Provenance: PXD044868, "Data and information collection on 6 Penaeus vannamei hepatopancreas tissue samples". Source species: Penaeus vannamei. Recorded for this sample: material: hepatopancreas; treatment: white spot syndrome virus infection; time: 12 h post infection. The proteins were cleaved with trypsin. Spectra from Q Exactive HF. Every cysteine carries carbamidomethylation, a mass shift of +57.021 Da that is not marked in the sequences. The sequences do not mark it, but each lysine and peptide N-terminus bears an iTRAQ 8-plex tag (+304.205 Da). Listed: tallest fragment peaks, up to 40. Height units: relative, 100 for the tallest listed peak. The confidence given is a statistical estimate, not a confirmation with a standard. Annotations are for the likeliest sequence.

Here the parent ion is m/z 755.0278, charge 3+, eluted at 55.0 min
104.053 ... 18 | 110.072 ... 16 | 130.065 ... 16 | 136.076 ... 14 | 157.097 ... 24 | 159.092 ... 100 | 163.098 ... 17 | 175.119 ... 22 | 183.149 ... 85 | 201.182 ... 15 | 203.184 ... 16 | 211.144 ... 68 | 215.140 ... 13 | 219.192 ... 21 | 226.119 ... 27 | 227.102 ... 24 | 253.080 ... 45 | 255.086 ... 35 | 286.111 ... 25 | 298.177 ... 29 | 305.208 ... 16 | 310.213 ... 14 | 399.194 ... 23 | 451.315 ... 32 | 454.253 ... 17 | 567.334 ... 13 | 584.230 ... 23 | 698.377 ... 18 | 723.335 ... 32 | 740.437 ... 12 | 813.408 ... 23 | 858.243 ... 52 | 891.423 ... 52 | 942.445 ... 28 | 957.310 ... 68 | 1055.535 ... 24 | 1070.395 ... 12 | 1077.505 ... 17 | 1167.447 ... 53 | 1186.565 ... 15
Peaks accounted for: 159.092 immonium W, 891.423 b6, 723.335 b4, 942.445 y8, 1055.535 y9, 813.408 y7, 175.119 y1, 698.377 y6, 104.053 immonium M, 1077.505 b7, 454.253 y4, 110.072 immonium H, 1186.565 y10, 567.334 y5
Sequence: NCGSPAWMLEDMLAHAR
How sure: very strong
Elemental formula: C89[13C]7H151N28[15N]O28S3 | Mass error: -1.5 ppm | Backbone bonds with an ion: 10 of 16 | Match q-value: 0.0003 | Precursor neutral mass: 2262.062 Da | Order taken from the database: N1-S4, P5-A6, A14-A16